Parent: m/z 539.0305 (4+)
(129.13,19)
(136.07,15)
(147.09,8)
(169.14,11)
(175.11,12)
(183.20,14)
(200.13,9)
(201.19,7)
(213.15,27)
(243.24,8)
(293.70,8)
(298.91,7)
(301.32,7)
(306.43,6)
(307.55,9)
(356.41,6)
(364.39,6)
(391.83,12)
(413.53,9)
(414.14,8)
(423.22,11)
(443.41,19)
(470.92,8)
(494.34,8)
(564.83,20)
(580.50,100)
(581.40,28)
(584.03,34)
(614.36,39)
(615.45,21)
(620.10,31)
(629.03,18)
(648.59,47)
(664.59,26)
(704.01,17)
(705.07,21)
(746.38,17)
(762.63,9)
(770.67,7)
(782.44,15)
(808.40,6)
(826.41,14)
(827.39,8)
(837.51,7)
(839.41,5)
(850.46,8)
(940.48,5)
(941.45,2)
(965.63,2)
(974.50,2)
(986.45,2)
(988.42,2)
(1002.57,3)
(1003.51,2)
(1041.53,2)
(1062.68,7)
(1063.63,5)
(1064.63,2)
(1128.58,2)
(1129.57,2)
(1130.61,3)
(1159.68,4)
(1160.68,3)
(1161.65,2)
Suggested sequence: SGRSPEPDPAPPKETLTFAR (0.99)
PTMs: none | Chemical formula: C94H149N27O31 | Mass error: +0.7 ppm | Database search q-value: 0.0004 | Source protein: Centrosomal protein of 170 kDa protein B (Cep170b, Q80U49) | Neutral mass: 2152.093 Da
Marked peaks: 175.11 is y1 | 494.34 is y4 | 837.51 is y7 | 965.63 is y8 | 1062.68 is y9 | 1159.68 is y10 | 580.50 is y10++ | 664.59 is y12++ | 443.41 is y12+++ | 770.67 is y14++ | 301.32 is b3 | 243.24 is b5++ | 614.36 is b6 | 307.55 is b6++ | 356.41 is b7++ | 826.41 is b8 | 808.40 is b8-H2O | 615.45 is b6 M+1 | 827.39 is b8 M+1 | 1063.63 is y9 M+1 | 1160.68 is y10 M+1

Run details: The biological material was derived from Mus musculus. Sample conditions: strain: TX1072 female embryonic stem cell line or derived clone; material: embryonic stem cell nuclear extract; extract: anti-FLAG immunoprecipitation, on-bead digest. Digestion: trypsin. Recorded with HCD fragmentation (instrument: Orbitrap Fusion). MS2 resolution: low (0.5 m/z tolerance).